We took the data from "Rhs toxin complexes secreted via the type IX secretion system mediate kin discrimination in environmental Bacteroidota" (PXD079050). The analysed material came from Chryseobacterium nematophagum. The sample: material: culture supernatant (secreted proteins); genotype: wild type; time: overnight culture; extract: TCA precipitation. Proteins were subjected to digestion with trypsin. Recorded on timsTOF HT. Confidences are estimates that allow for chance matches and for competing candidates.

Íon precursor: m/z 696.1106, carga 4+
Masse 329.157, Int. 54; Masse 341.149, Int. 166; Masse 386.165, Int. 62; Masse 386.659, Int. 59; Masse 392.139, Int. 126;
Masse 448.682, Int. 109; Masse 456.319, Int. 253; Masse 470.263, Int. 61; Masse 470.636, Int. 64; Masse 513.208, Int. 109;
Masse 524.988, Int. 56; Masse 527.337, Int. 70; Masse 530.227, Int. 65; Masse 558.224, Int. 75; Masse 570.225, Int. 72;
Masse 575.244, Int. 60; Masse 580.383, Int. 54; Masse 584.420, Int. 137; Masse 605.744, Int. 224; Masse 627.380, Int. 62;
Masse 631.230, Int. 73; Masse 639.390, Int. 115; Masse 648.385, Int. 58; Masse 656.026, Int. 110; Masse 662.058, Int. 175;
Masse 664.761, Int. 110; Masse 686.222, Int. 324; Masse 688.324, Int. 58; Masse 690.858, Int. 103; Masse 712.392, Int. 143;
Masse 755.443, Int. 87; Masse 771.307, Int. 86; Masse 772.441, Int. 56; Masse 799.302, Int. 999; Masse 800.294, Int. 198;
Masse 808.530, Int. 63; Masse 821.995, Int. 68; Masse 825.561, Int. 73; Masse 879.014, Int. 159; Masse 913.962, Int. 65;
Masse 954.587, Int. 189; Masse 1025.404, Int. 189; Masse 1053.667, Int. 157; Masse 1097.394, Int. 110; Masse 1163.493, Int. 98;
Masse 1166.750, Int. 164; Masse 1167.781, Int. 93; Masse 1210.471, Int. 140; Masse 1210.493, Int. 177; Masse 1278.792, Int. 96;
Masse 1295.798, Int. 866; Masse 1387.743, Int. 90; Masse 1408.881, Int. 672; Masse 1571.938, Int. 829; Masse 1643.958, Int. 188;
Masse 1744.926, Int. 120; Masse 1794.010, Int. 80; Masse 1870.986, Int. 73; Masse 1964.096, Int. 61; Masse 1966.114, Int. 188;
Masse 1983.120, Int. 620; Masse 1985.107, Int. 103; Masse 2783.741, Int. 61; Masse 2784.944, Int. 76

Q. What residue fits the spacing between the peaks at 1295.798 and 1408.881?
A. gap=113.083; residue=leucine or isoleucine (L/I); residue mass=113.084

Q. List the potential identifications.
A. GC[+57.0215]SDHEIPENAYIELVEQLKPIVK
How sure: confident

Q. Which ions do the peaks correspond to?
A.
| m/z | ion |
|---|---|
| 799.30 | b7 |
| 1295.80 | y11 |
| 1571.94 | y13 |
| 1408.88 | y12 |
| 1983.12 | y17 |
| 686.22 | b6 |
| 456.32 | y4 |
| 605.74 | b11^2 |
| 954.59 | y8 |
| 1025.40 | b9 |
| 1966.11 | y17-NH3 |
| 341.15 | int PEN |
| 1166.75 | y10 |
| 879.01 | y15^2 |
| 1053.67 | y9 |
| 1210.47 | b11 |
| 584.42 | y5 |
| 639.39 | y11-H2O^2 |
| 513.21 | b9^2 |
| 448.68 | b8^2 |
| 771.31 | a7 |
| 825.56 | y7 |
| 570.23 | b10^2 |
| 527.34 | y9^2 |
| 822.00 | y14^2 |
| 808.53 | y7-NH3 |
| 470.26 | int LVEQ |
| 575.24 | int PENAY |

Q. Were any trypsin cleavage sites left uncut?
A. None were missed.

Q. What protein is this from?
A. DUF2480 family protein (D1631_17490, A0A3M7L9F6), residues 130 to 153.

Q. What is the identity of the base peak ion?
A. The ion at m/z 799.302 is b7, corresponding to the first 7 residues (GCSDHEI), charge 1+.